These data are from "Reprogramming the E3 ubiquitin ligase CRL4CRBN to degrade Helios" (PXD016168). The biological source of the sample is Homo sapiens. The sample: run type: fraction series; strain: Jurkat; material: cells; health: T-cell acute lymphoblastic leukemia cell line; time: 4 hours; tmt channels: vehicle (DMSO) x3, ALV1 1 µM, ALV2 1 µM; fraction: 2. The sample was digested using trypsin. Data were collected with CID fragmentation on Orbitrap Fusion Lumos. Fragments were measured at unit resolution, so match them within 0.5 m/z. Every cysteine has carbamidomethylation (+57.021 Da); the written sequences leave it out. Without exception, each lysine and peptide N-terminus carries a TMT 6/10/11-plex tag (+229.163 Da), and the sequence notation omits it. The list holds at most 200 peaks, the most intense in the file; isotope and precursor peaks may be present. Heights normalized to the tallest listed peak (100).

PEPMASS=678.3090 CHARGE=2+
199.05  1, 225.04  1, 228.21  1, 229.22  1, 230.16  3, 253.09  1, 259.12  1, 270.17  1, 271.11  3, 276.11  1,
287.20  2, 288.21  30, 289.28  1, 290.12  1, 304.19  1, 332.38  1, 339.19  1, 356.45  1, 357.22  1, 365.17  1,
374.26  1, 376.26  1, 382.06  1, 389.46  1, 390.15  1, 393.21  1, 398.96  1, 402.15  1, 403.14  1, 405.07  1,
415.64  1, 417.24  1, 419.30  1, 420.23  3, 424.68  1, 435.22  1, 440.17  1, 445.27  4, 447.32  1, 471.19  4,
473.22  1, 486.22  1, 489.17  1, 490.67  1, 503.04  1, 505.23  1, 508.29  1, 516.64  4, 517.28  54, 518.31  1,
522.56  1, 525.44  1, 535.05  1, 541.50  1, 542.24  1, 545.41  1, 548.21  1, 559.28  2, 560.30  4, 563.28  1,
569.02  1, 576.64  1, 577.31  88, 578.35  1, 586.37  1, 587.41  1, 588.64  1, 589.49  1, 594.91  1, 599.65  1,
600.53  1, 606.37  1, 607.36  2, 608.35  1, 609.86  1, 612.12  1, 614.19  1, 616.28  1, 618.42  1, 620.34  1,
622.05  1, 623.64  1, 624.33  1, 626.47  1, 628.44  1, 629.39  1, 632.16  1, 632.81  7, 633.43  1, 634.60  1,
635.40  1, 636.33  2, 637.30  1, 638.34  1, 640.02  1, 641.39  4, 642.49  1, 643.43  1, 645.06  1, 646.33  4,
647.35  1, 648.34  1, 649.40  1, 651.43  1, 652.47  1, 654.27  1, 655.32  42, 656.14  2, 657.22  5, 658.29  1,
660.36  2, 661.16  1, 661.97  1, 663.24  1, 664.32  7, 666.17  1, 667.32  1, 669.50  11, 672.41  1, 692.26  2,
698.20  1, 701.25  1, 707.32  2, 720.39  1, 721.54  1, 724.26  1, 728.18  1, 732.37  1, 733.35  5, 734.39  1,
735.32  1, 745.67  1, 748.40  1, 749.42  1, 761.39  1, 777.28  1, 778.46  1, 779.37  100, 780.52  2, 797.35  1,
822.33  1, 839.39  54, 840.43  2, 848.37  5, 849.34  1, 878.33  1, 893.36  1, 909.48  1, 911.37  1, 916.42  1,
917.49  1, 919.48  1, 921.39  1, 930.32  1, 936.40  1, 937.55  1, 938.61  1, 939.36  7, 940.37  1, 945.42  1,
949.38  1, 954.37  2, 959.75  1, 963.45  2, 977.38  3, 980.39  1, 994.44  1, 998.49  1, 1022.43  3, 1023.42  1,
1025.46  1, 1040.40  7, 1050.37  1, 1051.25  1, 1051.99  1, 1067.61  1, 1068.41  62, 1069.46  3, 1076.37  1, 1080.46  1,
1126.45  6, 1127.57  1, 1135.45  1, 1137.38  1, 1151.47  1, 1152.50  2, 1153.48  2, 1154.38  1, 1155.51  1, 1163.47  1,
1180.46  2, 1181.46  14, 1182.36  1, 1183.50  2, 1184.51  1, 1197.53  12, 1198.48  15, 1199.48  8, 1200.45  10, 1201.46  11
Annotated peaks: y(2)+ +LR = 288.21; y(4)+ +CE = 577.31; y(6)+ +FD = 839.39; y(6)++ = 420.23; b(3)+ +GS[Formyl]D = 517.28; b(4)+ +F = 664.32; b(5)+ +D = 779.37; b(6)+ +C = 939.36; b(7)+ +E = 1068.41; b(8)+ +L = 1181.46; y(2)-NH3+ = 271.11; y(4)-NH3+ = 560.30; b(4)-H2O+ = 646.33; a(4)+ = 636.33; a(7)+ = 1040.40; a(8)+ = 1153.48; precursor-H2O++ = 669.50; b(3)+ 13C = 518.31; y(4)+ 13C = 578.35; b(4)-H2O+ 13C = 647.35; b(5)+ 13C = 780.52; y(6)+ 13C = 840.43; b(6)+ 13C = 940.37; b(8)+ 13C = 1182.36
Candidate peptides:
1. GS[Formyl]DFDCELR | fairly high, 90%
Mods: formylation on S2
Chemical formula: C53[13C]4H87N14[15N]O21S
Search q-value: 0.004
Source protein: Heterogeneous nuclear ribonucleoprotein K (HNRNPK, P61978)
Protein positions: 140-148
Species: Homo sapiens
Measured neutral mass: 1354.603 Da
Stretches of unproven order: G1-D3